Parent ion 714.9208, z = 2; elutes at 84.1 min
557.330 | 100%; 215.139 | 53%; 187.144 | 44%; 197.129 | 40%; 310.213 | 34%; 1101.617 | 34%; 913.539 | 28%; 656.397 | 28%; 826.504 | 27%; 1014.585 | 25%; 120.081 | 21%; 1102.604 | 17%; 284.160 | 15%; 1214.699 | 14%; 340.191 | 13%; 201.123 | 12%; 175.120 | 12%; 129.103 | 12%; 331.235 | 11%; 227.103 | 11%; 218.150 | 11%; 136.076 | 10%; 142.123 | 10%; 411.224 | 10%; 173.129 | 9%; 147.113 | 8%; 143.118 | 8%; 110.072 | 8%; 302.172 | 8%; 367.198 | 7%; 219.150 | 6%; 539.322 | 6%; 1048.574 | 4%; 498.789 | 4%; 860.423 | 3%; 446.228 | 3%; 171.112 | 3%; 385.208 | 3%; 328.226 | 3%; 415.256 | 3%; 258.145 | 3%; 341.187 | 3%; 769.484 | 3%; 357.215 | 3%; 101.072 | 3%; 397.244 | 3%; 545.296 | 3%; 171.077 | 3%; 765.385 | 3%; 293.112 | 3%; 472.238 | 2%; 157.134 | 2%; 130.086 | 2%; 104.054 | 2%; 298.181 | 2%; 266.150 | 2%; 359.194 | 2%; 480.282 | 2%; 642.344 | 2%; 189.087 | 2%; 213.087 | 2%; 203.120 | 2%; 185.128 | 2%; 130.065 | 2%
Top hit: ITLSTSGIVPEIAK, very high, 99%
Modifications: none; Molecular formula: C64H113N15O21; Error: +2.4 ppm; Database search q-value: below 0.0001; Precursor neutral mass: 1427.827 Da; Residues the ladder does not order: I1-T2, P10-E11
Peak assignments: 129.103 (y1-H2O); 130.086 (y1-NH3); 143.118 (int GI-CO); 147.113 (y1); 157.134 (int IA-CO); 171.077 (int ST-H2O); 171.112 (int GI); 185.128 (int IA); 187.144 (a2); 189.087 (int ST); 197.129 (b2-H2O); 201.123 (y2-NH3); 215.139 (b2); 218.150 (y2); 227.103 (int PE); 258.145 (int SGI); 284.160 (int TLS-H2O); 302.172 (int TLS); 310.213 (b3-H2O); 328.226 (b3); 331.235 (y3); 357.215 (int SGIV); 359.194 (int TSGI); 397.244 (b4-H2O); 411.224 (int PEIA); 415.256 (b4); 498.789 (y10-H2O++); 539.322 (y5-H2O); 557.330 (y5); 642.344 (b7-H2O); 656.397 (y6); 769.484 (y7); 826.504 (y8); 913.539 (y9); 1014.585 (y10); 1101.617 (y11); 1214.699 (y12)

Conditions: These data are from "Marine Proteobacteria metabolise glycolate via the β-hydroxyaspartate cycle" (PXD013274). The origin of the sample is Paracoccus denitrificans PD1222. Experimental condition: strain: PD1222; material: cells; time: mid-exponential phase; extract: SDS lysate, tryptic peptides (SP3). The digestion used trypsin. Mass spectrometer: Q Exactive.